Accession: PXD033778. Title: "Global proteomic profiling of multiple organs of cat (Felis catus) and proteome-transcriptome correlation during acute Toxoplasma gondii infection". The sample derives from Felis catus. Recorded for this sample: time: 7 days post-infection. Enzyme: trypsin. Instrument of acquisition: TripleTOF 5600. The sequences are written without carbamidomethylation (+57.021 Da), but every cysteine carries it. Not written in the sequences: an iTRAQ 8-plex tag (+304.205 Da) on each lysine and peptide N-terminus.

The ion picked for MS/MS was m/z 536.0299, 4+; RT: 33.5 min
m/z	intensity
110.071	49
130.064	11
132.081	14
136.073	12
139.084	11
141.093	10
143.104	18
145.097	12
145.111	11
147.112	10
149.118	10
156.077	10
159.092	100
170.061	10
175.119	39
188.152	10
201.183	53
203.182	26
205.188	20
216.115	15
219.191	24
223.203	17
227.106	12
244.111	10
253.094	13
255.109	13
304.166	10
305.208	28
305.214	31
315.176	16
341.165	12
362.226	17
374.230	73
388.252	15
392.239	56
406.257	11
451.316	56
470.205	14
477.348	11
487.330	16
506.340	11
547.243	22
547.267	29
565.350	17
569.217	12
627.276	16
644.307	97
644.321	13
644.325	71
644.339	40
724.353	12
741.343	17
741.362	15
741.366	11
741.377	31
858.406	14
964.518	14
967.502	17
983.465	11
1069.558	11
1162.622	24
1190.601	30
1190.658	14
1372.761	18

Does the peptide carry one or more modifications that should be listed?
No, nothing to report.

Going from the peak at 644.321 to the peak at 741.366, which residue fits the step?
The step is 97.045; proline (P) has residue mass 97.053 and matches it.

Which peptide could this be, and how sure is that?
TTWDRPEPLPPGWER
Confidence in the match: very high, 99%

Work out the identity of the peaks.
Imm-W = 159.09 | y1 = 175.12 | y2 = 304.17 | cleaved tag = 305.21 | b1 = 406.26 | internal PGWE = 470.21 | y4 = 547.27 | y5 = 644.32 | b8++ = 644.34 | y6-NH3 = 724.35 | y6 = 741.37 | b5 = 964.52 | a7 = 1162.62 | b7 = 1190.60

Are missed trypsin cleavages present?
No missed sites.

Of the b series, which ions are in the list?
b1, b5, b7 and b8.